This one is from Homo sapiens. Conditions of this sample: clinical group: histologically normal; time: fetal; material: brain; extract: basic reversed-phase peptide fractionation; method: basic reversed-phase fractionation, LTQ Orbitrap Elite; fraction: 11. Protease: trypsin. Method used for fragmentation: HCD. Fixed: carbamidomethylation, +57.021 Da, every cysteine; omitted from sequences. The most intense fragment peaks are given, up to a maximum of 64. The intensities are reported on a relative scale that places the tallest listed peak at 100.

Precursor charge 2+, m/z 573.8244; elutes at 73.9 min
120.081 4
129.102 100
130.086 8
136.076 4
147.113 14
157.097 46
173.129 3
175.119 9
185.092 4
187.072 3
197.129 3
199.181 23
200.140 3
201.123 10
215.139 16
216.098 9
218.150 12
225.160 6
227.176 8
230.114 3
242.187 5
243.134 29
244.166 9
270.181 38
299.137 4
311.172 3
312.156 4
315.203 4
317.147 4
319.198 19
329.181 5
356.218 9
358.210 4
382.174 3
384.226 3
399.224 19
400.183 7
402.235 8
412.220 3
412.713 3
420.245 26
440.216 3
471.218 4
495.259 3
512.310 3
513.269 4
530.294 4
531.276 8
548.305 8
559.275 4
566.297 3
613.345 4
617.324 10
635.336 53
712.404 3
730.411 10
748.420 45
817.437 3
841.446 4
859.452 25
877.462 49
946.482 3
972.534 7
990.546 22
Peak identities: y1+ +K at 147.113 | y2+ +A at 218.150 | y3+ +T at 319.198 | y4+ +T at 420.245 | y5+ +Q at 548.305 | y6+ +S at 635.336 | y7+ +L at 748.420 | y8+ +E at 877.462 | y9+ +I at 990.546 | b1+ +(+43.01)-I at 157.097 | b2+ +I at 270.181 | b3+ +E at 399.224 | b4+ +L at 512.310 | y1-NH3+ at 130.086 | y2-H2O+ at 200.140 | y2-NH3+ at 201.123 | y4-H2O+ at 402.235 | y5-H2O+ at 530.294 | y5-NH3+ at 531.276 | y6-H2O+ at 617.324 | y7-H2O+ at 730.411 | y8-H2O+ at 859.452 | y9-H2O+ at 972.534 | a1+ at 129.102 | a2+ at 242.187 | internal IE-CO at 215.139 | internal SQ at 216.098 | internal QT at 230.114 | internal IE at 243.134 | internal SQT-H2O at 299.137 | internal LSQ-H2O at 311.172 | internal SQT at 317.147 | internal LSQ at 329.181 | internal IEL at 356.218
First choice: (+43.01)-IIELSQTTAK
Confidence in the match: near certain, 99%
Other contenders: nothing close
PTMs: carbamylation on the N-terminus
Mass error: +4.4 ppm
Explained intensity: 81%
Bonds covered: 9 of 9
Protein: Neural cell adhesion molecule 2 (NCAM2, O15394)
Position in protein: 504-513
Protein's organism: Homo sapiens
Measured neutral mass: 1145.634 Da
Order not fixed by the main ion series: none